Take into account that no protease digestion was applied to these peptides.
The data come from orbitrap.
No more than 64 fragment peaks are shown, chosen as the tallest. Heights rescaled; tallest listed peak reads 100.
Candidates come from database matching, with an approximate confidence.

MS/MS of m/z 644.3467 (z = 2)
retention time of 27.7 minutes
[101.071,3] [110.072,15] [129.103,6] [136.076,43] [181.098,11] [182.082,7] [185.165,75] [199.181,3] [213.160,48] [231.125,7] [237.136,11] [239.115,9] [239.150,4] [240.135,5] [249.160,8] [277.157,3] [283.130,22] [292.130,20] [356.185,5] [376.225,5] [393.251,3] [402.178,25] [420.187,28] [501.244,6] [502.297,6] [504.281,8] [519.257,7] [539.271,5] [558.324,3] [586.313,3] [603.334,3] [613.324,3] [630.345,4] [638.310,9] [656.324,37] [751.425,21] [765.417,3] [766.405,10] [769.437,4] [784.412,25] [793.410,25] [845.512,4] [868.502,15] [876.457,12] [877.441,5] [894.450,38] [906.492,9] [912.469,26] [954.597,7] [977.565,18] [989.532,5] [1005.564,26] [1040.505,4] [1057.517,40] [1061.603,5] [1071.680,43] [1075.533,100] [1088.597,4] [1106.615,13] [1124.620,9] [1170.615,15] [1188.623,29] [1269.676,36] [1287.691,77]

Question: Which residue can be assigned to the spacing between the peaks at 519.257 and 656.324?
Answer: Difference 137.067, in line with histidine (H) (residue mass 137.059).

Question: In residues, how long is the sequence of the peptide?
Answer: 10 residues long.

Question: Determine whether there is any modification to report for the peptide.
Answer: Nope.

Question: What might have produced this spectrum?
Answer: VLYQKHVHTY (99%)

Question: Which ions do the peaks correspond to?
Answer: 101.071 (imm Q), 110.072 (imm H), 136.076 (imm Y), 182.082 (y1), 185.165 (a2), 213.160 (b2), 237.136 (internal HV), 239.115 (internal HT), 249.160 (internal LY-CO), 277.157 (internal LY), 283.130 (y2), 292.130 (internal YQ), 376.225 (b3), 402.178 (y3-H2O), 420.187 (y3), 501.244 (y4-H2O), 504.281 (b4), 519.257 (y4), 638.310 (y5-H2O), 656.324 (y5), 751.425 (b6-H2O), 766.405 (y6-H2O), 769.437 (b6), 784.412 (y6), 868.502 (b7), 894.450 (y7-H2O), 912.469 (y7), 977.565 (a8), 1005.564 (b8), 1057.517 (y8-H2O), 1075.533 (y8), 1088.597 (b9-H2O), 1106.615 (b9), 1170.615 (y9-H2O), 1188.623 (y9), 1287.691 (precursor)

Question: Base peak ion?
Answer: At m/z 1075.533 the ion is y8, which denotes the last 8 residues (YQKHVHTY), charge 1+.

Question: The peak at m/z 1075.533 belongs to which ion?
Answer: m/z 1075.533 = y8; the last 8 residues (YQKHVHTY), charge 1+.

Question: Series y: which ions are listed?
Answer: y1, y2, y3, y4, y5, y6, y7, y8 and y9.